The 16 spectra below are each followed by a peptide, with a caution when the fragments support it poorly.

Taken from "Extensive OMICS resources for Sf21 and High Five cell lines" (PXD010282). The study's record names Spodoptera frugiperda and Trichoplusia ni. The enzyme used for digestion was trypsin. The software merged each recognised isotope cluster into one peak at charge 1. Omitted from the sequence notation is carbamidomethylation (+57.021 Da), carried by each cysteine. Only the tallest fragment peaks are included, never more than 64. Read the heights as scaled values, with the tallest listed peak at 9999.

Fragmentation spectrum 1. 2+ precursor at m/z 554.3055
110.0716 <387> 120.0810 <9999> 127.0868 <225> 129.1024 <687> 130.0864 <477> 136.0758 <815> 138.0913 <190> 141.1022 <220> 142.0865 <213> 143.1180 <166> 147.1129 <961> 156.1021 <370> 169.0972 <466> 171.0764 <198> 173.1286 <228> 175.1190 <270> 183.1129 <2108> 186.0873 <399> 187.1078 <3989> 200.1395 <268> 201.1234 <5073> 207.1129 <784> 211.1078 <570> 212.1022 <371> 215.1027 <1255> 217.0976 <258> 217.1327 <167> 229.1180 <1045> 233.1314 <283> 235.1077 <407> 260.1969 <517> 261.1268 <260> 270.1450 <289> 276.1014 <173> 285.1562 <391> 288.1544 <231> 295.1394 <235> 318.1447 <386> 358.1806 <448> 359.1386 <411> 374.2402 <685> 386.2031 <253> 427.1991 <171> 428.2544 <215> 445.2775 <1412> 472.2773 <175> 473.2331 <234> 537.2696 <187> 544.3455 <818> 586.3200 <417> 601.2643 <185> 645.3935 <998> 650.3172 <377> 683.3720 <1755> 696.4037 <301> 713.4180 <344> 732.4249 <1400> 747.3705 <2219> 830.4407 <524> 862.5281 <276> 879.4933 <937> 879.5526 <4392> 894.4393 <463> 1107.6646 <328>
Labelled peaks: immonium F (120.0810) | y1-H2O (129.1024) | y1-NH3 (130.0864) | y1 (147.1129) | AN internal (186.0873) | a2 (201.1234) | FS-CO internal (207.1129) | b2-H2O (211.1078) | FS-H2O internal (217.0976) | b2 (229.1180) | FS internal (235.1077) | y2 (260.1969) | STV-H2O internal (270.1450) | VAN internal (285.1562) | STV internal (288.1544) | y3 (374.2402) | TVAN internal (386.2031) | y4-NH3 (428.2544) | y4 (445.2775) | y5 (544.3455) | y6 (645.3935) | y7 (732.4249) | y8 (879.4933)
Match: EVFSTVANIK
Match confidence: 99%
Mods: none
Intensity explained: 52%
Precursor neutral mass: 1106.596 Da

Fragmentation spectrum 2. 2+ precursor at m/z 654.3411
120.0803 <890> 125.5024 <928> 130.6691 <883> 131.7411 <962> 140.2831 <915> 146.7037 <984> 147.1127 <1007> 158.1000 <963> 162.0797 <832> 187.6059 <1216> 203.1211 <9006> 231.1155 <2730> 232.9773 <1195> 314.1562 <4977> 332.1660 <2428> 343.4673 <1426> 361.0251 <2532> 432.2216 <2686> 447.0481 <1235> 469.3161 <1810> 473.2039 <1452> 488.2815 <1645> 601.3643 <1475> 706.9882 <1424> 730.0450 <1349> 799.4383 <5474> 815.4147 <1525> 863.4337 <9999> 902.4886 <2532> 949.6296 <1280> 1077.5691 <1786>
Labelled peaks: y1 (147.1127) | a2 (203.1211) | b2 (231.1155) | b3-H2O (314.1562) | b3 (332.1660) | y7^2 (432.2216) | y7-CH4SO (799.4383) | y7 (863.4337) | y9 (1077.5691)
Match: MVTLPMDILM[+15.9949]K
Match confidence: 50%
Alternatives: MVTLPM[+15.9949]DILMK [40%]
Localization is not certain.
Precursor neutral mass: 1306.668 Da

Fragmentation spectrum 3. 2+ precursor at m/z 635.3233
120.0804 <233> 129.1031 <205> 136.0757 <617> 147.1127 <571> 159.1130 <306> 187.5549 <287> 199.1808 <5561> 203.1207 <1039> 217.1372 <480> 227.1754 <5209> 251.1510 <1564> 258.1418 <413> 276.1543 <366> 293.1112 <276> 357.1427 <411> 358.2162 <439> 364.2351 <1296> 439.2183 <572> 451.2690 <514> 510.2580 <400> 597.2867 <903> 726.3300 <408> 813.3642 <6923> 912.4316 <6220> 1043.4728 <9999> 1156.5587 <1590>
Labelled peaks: y1-H2O (129.1031) | immonium Y (136.0757) | y1 (147.1127) | a2 (199.1808) | b2 (227.1754) | y2-H2O (258.1418) | y2 (276.1543) | YE internal (293.1112) | b3 (358.2162) | y3 (439.2183) | y4 (510.2580) | y5 (597.2867) | y6 (726.3300) | y7 (813.3642) | y8 (912.4316) | y9 (1043.4728) | y10 (1156.5587)
Match: ILMVSESAYEK
Match confidence: 99%
Mods: none
Intensity explained: 87%
Precursor neutral mass: 1268.632 Da

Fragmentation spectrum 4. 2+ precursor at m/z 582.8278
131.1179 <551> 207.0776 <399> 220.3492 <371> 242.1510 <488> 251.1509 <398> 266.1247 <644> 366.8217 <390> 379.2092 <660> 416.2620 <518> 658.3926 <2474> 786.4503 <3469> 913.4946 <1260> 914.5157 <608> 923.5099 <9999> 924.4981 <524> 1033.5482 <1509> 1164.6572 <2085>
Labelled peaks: b2 (242.1510) | QH internal (266.1247) | b3 (379.2092) | y3 (416.2620) | y5 (658.3926) | y6 (786.4503) | y7 (923.5099) | p (1164.6572)
Match: LQHQLELQR
Match confidence: 99%
Mods: none
Intensity explained: 77%
Precursor neutral mass: 1163.641 Da

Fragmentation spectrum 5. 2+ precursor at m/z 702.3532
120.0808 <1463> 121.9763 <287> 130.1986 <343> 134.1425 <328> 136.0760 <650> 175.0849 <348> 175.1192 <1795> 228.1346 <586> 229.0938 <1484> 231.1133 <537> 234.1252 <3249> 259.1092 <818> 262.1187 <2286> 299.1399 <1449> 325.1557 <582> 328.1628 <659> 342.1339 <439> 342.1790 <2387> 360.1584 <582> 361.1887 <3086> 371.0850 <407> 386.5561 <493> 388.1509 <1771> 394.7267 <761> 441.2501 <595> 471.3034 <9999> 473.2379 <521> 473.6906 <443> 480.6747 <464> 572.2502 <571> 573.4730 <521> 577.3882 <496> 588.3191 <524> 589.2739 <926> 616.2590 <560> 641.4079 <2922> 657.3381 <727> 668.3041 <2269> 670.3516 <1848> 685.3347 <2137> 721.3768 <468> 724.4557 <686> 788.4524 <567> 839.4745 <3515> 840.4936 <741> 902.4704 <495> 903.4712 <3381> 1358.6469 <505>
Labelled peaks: immonium F (120.0808) | y1 (175.1192) | a2 (231.1133) | b2 (259.1092) | a3 (360.1584) | b3 (388.1509) | y7^2 (394.7267) | y4 (471.3034) | b5 (616.2590) | y6 (641.4079) | p-CH4SO^2 (670.3516) | y7 (788.4524) | y8-CH4SO (839.4745) | y8 (903.4712)
Match: [-17.0265]-QFEIDM[+15.9949]GIPAKR
Match confidence: 99%
Mods: cyclisation to pyroglutamate on the N-terminus and oxidation on M6
Intensity explained: 49%
Precursor neutral mass: 1402.692 Da

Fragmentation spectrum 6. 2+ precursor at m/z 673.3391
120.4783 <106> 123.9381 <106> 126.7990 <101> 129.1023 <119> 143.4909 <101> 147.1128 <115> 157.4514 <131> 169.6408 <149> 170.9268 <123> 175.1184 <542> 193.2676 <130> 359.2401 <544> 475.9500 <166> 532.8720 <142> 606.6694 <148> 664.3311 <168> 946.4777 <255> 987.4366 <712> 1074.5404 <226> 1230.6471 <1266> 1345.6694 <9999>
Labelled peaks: y1 (175.1184) | y3 (359.2401) | p-H2O^2 (664.3311) | y8 (946.4777) | b8 (987.4366) | y9 (1074.5404) | y10 (1230.6471) | p (1345.6694)
Match: DRQTELEDALR
Match confidence: 99%
Mods: none
Intensity explained: 89%
Precursor neutral mass: 1344.664 Da

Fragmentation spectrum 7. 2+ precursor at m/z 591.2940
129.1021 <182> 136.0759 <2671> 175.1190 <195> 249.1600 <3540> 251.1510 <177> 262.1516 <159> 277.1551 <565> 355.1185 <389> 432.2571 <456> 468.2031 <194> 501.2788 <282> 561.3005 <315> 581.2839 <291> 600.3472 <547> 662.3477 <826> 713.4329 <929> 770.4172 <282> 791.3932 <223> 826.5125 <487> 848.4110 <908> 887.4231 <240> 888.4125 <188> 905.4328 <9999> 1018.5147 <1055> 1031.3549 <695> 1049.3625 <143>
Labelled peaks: immonium Y (136.0759) | y1 (175.1190) | a2 (249.1600) | y2 (262.1516) | b2 (277.1551) | y4 (432.2571) | y5 (561.3005) | y6 (662.3477) | y7 (791.3932) | y8 (848.4110) | y9-H2O (887.4231) | y9-NH3 (888.4125) | y9 (905.4328) | y10 (1018.5147)
Match: YLGGETEGLSR
Match confidence: 99%
Mods: none
Intensity explained: 82%
Precursor neutral mass: 1180.573 Da

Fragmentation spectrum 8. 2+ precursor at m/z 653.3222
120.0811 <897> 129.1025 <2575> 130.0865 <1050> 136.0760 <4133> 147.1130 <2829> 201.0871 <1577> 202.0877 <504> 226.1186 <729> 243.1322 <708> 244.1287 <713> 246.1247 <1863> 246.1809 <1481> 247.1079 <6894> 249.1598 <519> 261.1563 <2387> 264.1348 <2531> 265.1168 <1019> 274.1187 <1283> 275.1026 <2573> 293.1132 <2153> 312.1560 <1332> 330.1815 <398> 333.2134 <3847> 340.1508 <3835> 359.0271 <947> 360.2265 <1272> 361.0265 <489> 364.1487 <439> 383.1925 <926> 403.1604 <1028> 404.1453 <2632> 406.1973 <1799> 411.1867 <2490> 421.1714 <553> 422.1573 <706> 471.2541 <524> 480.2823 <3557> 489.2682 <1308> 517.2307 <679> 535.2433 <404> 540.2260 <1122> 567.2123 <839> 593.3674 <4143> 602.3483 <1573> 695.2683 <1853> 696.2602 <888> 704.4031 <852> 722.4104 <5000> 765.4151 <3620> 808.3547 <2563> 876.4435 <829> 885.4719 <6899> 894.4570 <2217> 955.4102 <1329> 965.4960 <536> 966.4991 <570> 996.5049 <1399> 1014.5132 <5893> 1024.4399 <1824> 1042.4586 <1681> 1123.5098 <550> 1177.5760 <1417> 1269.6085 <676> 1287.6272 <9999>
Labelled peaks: immonium F (120.0811) | y1-H2O (129.1025) | y1-NH3 (130.0865) | immonium Y (136.0760) | y1 (147.1130) | EL internal (243.1322) | y2 (246.1809) | a2 (264.1348) | YE-CO internal (265.1168) | b2-H2O (274.1187) | b2-NH3 (275.1026) | YE internal (293.1132) | y3 (333.2134) | b3-H2O (403.1604) | b3-NH3 (404.1453) | YEL internal (406.1973) | b3 (421.1714) | EYE internal (422.1573) | y4 (480.2823) | EYEL internal (535.2433) | b4-NH3 (567.2123) | y5 (593.3674) | b5-H2O (695.2683) | y6-H2O (704.4031) | y6 (722.4104) | b6-H2O (808.3547) | y7 (885.4719) | y8-H2O (996.5049) | y8 (1014.5132) | b8-H2O (1042.4586) | y9 (1177.5760)
Match: QYEYELFSVK
Match confidence: 99%
Mods: none
Intensity explained: 56%
Precursor neutral mass: 1304.630 Da

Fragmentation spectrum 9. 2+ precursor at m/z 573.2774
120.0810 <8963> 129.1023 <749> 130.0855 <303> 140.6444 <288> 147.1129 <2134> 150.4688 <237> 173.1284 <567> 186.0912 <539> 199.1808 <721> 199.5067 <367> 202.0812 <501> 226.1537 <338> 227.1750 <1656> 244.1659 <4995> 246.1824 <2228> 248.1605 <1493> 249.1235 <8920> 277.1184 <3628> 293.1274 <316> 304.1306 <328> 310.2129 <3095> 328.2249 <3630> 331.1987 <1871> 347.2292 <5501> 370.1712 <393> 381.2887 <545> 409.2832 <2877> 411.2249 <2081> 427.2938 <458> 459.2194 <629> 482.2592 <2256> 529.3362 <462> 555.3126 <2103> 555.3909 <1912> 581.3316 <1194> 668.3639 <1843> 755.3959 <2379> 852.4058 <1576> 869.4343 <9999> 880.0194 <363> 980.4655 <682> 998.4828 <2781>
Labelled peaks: immonium F (120.0810) | y1-H2O (129.1023) | y1-NH3 (130.0855) | y1 (147.1129) | NS internal (202.0812) | y2 (248.1605) | a2 (249.1235) | b2 (277.1184) | y3 (411.2249) | y4 (482.2592) | y5 (581.3316) | y6 (668.3639) | y7 (755.3959) | y8-NH3 (852.4058) | y8 (869.4343) | y9-H2O (980.4655) | y9 (998.4828)
Match: FENSSVAYTK
Match confidence: 99%
Mods: none
Intensity explained: 59%
Precursor neutral mass: 1144.540 Da

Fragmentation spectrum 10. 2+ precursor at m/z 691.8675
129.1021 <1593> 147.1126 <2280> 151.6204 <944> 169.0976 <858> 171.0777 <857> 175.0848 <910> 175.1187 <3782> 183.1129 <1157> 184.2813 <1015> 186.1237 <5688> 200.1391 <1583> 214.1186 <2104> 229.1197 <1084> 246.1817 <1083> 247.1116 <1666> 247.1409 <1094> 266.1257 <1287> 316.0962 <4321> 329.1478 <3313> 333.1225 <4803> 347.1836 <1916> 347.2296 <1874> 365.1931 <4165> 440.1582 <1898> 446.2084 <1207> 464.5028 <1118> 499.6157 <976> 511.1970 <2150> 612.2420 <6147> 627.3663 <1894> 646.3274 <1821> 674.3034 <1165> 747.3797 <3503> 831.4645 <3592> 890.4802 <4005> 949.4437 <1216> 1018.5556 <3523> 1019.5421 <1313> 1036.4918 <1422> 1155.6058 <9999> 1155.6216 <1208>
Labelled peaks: y1-H2O (129.1021) | y1 (147.1126) | a2 (200.1391) | y2 (246.1817) | b6^2 (347.1836) | y3 (347.2296) | b3 (365.1931) | y8 (890.4802) | y9 (1018.5556) | b9 (1036.4918) | y10 (1155.6058)
Match: NLHQSLDEVTVK
Match confidence: 99%
Mods: none
Intensity explained: 34%
Precursor neutral mass: 1381.720 Da

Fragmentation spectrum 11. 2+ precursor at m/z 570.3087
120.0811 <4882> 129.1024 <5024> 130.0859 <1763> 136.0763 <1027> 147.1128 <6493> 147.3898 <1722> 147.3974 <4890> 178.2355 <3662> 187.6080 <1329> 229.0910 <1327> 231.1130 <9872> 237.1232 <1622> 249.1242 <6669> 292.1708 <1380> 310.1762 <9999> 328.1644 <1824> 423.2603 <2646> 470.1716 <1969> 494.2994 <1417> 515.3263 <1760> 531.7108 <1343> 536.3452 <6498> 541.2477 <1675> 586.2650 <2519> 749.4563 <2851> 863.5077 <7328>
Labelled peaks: immonium F (120.0811) | y1-H2O (129.1024) | y1-NH3 (130.0859) | immonium Y (136.0763) | y1 (147.1128) | NN internal (229.0910) | a2 (249.1242) | y2 (310.1762) | NNV internal (328.1644) | y3 (423.2603) | y4 (536.3452) | b5-H2O (586.2650) | y6 (749.4563)
Match: EFNNVLIYK
Match confidence: 99%
Mods: none
Intensity explained: 57%
Precursor neutral mass: 1138.603 Da

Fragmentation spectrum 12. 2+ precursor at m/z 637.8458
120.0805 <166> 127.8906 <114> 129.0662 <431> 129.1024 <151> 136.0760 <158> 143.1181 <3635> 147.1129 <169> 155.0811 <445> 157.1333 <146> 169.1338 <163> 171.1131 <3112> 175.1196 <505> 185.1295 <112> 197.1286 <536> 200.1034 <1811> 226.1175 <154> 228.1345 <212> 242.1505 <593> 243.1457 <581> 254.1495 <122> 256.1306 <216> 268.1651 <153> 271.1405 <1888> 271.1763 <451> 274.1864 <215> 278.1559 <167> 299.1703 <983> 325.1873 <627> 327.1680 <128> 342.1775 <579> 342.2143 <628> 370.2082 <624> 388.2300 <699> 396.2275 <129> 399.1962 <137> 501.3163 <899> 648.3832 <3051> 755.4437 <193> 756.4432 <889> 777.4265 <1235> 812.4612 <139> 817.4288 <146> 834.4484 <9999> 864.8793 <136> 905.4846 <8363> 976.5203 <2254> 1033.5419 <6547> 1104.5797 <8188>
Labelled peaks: immonium F (120.0805) | AG internal (129.0662) | a2 (143.1181) | b2 (171.1131) | y1 (175.1196) | AGA internal (200.1034) | LN internal (228.1345) | b3 (242.1505) | AGAA internal (271.1405) | a4 (271.1763) | y2 (274.1864) | b4 (299.1703) | a5 (342.2143) | b5 (370.2082) | y3 (388.2300) | y4 (501.3163) | y5 (648.3832) | y6 (777.4265) | y7 (834.4484) | y8 (905.4846) | y9 (976.5203) | y10 (1033.5419) | y11 (1104.5797)
Match: AVAGAAGEFLNVR
Match confidence: 99%
Mods: none
Intensity explained: 90%
Precursor neutral mass: 1273.677 Da

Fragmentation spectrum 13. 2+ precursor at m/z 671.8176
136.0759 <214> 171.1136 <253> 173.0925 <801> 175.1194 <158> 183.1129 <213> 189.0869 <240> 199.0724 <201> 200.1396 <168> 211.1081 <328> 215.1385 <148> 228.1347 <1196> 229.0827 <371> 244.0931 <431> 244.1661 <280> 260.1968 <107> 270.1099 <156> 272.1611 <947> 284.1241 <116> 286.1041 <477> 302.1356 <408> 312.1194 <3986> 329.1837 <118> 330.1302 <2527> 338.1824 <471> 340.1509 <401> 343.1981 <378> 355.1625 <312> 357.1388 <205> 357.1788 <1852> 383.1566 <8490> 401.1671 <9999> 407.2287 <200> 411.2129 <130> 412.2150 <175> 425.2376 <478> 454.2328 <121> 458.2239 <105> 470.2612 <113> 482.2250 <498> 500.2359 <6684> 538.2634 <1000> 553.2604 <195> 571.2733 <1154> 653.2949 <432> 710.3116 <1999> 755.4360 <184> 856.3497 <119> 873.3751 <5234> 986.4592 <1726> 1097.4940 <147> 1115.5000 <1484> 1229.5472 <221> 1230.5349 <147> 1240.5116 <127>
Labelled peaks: immonium Y (136.0759) | y1 (175.1194) | a2 (200.1396) | b2-NH3 (211.1081) | b2 (228.1347) | GDA internal (244.0931) | a3 (329.1837) | y2 (338.1824) | b3-NH3 (340.1509) | b3 (357.1788) | b4 (470.2612) | y4 (538.2634) | y5 (653.2949) | y6 (710.3116) | y7-NH3 (856.3497) | y7 (873.3751) | y8 (986.4592) | y9-H2O (1097.4940) | y9 (1115.5000) | y10 (1229.5472)
Match: LNEIYGDAEYR
Match confidence: 99%
Mods: none
Intensity explained: 30%
Precursor neutral mass: 1341.621 Da

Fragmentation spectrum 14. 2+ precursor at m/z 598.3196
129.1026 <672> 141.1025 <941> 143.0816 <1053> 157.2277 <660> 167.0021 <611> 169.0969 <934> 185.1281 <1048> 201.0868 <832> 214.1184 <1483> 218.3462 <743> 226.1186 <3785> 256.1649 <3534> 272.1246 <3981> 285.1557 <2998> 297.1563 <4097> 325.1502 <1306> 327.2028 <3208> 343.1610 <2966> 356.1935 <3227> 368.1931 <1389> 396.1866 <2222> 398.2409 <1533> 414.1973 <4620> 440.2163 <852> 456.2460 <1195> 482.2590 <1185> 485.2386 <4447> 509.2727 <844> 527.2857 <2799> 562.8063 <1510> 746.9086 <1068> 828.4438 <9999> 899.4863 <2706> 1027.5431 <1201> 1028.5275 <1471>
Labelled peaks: y1-H2O (129.1026) | a2 (141.1025) | b2 (169.0969) | b3 (226.1186) | b4 (297.1563) | b5 (368.1931) | y12^2 (562.8063) | y8 (828.4438) | y9 (899.4863) | y11 (1027.5431)
Match: APGAAPTPTLGDK
Match confidence: 90%
Mods: none
Intensity explained: 35%
Precursor neutral mass: 1194.625 Da

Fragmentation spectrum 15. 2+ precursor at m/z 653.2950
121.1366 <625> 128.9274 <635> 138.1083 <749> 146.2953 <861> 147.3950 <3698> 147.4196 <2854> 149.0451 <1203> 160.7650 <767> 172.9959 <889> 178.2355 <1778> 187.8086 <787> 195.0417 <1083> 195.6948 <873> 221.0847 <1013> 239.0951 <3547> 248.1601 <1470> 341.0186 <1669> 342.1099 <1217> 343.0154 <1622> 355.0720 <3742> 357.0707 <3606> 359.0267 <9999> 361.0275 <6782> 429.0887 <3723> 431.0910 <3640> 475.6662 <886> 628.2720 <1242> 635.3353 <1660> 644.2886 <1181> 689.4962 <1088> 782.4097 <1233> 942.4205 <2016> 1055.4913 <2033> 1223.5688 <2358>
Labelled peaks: y2 (248.1601) | y6 (635.3353) | p-H2O^2 (644.2886) | y7 (782.4097)
Match: QTM[+15.9949]M[+15.9949]FSATQTK
Match confidence: 90%
Mods: oxidation on M3 and oxidation on M4
Intensity explained: 8%
Precursor neutral mass: 1304.575 Da

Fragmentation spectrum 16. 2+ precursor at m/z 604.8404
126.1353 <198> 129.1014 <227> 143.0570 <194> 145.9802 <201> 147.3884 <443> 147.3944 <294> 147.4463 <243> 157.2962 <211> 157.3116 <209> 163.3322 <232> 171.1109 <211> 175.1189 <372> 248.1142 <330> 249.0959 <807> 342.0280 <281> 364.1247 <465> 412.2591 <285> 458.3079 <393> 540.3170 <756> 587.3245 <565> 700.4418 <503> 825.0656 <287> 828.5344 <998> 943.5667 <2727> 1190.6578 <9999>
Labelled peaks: y1 (175.1189) | b2-H2O (248.1142) | b2-NH3 (249.0959) | b3-NH3 (364.1247) | y4 (458.3079) | y6 (700.4418) | y7 (828.5344) | y8 (943.5667)
Match: QHDKLEAVLR
Match confidence: 99%
Mods: none
Intensity explained: 31%
Precursor neutral mass: 1207.666 Da